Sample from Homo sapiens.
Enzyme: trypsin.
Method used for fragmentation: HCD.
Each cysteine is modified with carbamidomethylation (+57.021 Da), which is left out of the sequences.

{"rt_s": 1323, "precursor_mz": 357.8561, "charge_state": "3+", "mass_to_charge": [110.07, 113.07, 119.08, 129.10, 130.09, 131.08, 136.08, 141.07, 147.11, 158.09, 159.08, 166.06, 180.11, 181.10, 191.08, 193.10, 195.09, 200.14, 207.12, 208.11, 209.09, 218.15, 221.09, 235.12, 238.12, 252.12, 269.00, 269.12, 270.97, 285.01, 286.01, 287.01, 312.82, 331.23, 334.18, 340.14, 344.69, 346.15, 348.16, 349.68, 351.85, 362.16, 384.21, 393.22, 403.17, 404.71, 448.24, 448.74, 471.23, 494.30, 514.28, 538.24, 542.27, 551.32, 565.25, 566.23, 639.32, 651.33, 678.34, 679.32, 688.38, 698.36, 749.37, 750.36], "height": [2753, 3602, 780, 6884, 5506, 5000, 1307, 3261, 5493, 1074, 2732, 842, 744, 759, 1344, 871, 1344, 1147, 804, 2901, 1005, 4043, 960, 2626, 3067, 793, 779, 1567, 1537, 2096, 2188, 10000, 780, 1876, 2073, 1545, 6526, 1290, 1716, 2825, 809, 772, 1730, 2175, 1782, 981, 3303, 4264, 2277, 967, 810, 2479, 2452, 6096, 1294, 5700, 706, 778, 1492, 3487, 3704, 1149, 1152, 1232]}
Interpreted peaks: 147.11 y1, 218.15 y2, 331.23 y3, 494.30 y4, 551.32 y5, 688.38 y6, 344.69 y6++, 393.22 y7++, 159.08 b2, 129.10 y1-H2O, 130.09 y1-NH3, 200.14 y2-H2O, 448.74 y8-NH3++, 141.07 b2-H2O, 269.12 b3-H2O, 252.12 b5-H2O++, 362.16 b7-H2O++, 131.08 a2, 351.85 precursor-H2O+++, 334.18 int GYL, 471.23 int HGYL, 639.32 int PHGYLA, 110.07 H immonium, 136.08 Y immonium
ID: GTQPHGYLAK - confident, 99%
Mods: none; Precursor mass error: -4.1 ppm; Backbone bonds with an ion: 8 of 9; Source protein: Zinc finger protein 408 (ZNF408, Q9H9D4); Location: 298-307; Residues whose order the peaks leave open: G1-T2